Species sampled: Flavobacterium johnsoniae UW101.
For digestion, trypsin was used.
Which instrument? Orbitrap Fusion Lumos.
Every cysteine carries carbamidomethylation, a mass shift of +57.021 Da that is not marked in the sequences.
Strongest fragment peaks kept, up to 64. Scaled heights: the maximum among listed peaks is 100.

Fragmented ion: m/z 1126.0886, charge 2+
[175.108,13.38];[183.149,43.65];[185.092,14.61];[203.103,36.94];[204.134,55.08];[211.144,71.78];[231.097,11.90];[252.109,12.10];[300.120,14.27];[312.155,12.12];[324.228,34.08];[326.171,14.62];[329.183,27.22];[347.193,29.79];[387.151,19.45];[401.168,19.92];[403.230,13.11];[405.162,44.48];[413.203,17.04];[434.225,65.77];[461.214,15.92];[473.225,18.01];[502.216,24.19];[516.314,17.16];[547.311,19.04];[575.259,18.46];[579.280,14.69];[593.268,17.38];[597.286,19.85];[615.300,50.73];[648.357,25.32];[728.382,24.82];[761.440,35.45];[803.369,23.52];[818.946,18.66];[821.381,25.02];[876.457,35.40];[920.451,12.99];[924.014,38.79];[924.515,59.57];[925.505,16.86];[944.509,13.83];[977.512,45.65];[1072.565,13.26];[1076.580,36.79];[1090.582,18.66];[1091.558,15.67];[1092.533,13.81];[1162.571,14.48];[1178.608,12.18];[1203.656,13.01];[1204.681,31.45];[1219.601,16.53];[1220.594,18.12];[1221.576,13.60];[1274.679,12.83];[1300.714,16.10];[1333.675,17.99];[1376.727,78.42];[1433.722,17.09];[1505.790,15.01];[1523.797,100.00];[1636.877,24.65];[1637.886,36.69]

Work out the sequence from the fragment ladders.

The precursor appears at m/z 1126.0886 with charge 2+; its neutral mass is 2250.163 Da.

y series read C-terminus first; origin at water plus a proton (19.018):
y2 204.134: +185.116 = tentatively G + K, order unknown
y3 347.193: +143.059 = E(+14.02)
y4 434.225: +87.032 = S
y5 547.311: +113.086 = L/I
y6 648.357: +101.046 = T
y7 761.440: +113.083 = L/I
y9 977.512: +216.072 = tentatively D + T, or E + S, order unknown
y10 1076.580: +99.068 = V
y11 1204.681: +128.101 = K
y13 1376.727: +172.046 = tentatively D + G, order unknown
y14 1523.797: +147.070 = F
y15 1636.877: +113.080 = L/I
Final y -> MH+: 614.29 = a stretch that the mass alone does not identify

b series, reading in from the N-terminus, initial value a proton (1.007):
b2 203.103: +202.096 = tentatively A + M, or T + T, order unknown
b4 405.162: +202.059 = tentatively A + M, or D + S, order unknown
b5 502.216: +97.054 = P
b6 615.300: +113.084 = L/I
b7 728.382: +113.082 = L/I

From these steps alone: [gap 202.096][gap 202.059]PLLF[gap 172.046]KV[gap 216.072]LTLSE[Methyl][gap 185.116]. Leu and Ile weigh the same, so both are written L.

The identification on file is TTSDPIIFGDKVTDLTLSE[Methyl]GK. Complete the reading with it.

TT weighs 202.095, for the gap of 202.096.
SD weighs 202.059, for the gap of 202.059.
GD weighs 172.048, for the gap of 172.046.
TD weighs 216.075, for the gap of 216.072.
GK weighs 185.116, for the gap of 185.116.
Total: 2250.163 Da calculated, 2250.163 Da from the precursor.

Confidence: 90%
Peak annotations: 204.134 y(2), 347.193 y(3), 434.225 y(4), 547.311 y(5), 648.357 y(6), 761.440 y(7), 977.512 y(9), 1076.580 y(10), 1204.681 y(11), 1376.727 y(13), 1523.797 y(14), 1636.877 y(15), 818.946 y(15)++, 924.014 y(17)++, 203.103 b(2), 405.162 b(4), 502.216 b(5), 615.300 b(6), 728.382 b(7), 329.183 y(3)-H2O, 1505.790 y(14)-H2O, 185.092 b(2)-H2O, 387.151 b(4)-H2O, 597.286 b(6)-H2O, 175.108 a(2), 183.149 internal PI-CO, 211.144 internal PI, 231.097 internal SE[Methyl], 300.120 internal SDP, 324.228 internal PII, 326.171 internal DPI, 401.168 internal TSDP, 413.203 internal SDPI, 924.515 y(17)++ isotope, 1637.886 y(15) isotope